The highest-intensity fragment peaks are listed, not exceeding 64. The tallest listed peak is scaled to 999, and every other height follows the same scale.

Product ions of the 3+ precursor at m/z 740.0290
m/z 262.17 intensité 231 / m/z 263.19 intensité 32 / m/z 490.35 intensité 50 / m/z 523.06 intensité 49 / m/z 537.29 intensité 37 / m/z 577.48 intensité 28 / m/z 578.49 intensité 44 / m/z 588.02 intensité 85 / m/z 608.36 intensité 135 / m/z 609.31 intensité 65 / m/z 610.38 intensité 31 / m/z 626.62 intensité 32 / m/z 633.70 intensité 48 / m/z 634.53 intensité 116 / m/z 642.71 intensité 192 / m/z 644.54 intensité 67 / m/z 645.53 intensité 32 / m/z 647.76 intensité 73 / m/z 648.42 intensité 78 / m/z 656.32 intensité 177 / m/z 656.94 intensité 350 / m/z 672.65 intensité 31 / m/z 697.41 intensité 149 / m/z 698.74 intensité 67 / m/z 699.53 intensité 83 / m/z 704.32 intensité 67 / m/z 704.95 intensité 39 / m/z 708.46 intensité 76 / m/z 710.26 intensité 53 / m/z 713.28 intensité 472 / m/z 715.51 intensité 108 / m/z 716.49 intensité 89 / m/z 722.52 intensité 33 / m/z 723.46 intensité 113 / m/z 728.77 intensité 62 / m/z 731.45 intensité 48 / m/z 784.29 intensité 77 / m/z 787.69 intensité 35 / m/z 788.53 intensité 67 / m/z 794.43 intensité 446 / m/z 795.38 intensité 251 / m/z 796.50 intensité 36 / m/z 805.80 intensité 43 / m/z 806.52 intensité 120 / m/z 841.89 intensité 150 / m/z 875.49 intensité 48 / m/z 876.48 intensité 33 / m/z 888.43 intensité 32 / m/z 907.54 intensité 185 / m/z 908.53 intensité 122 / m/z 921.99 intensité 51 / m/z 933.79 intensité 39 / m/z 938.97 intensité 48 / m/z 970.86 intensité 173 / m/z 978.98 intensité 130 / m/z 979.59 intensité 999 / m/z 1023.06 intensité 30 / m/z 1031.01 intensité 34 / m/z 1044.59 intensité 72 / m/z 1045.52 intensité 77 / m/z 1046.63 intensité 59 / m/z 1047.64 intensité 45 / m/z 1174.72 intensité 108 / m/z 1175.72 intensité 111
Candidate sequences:
1) (tmt)-LTSLAC(cam)GNQHIWAC(cam)DSR, probability 0.99
Mods: a TMT 6/10/11-plex tag on the N-terminus, carbamidomethylation on C6 and carbamidomethylation on C14
Calculated monoisotopic mass: 2217.0622 Da
Share of listed intensity explained: 43%
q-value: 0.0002
Protein match: Tectonin beta-propeller repeat-containing protein 2 (TECPR2, O15040)
Stretches of unproven order: L1-L4, G7-Q9, C14-D15, S16-R17
Peak identities: 262.17 y_2 | 537.29 y_4 | 608.36 y_5 | 794.43 y_6 | 907.54 y_7 | 1044.59 y_8 | 523.06 y_8(2+) | 644.54 b_4 | 715.51 b_5 | 875.49 b_6 | 1174.72 b_9 | 588.02 b_9(2+) | 656.32 b_10(2+) | 713.28 b_11(2+) | 841.89 b_13(2+) | 978.98 b_15(2+) | 609.31 y_5 M+1 | 645.53 b_4 M+1 | 795.38 y_6 M+1 | 876.48 b_6 M+1 | 908.53 y_7 M+1

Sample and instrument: Organism(s): Homo sapiens. Conditions of this sample: run type: fraction series; strain: Jurkat; material: cells; health: T-cell acute lymphoblastic leukemia cell line; time: 4 hours; tmt channels: vehicle (DMSO) x3, ALV1 1 µM, ALV2 1 µM; fraction: 18. Peptides were produced with trypsin as the protease. Peptides were fragmented with CID and the spectra were recorded on Orbitrap Fusion Lumos. The fragment scans are low resolution (about ±0.5 m/z).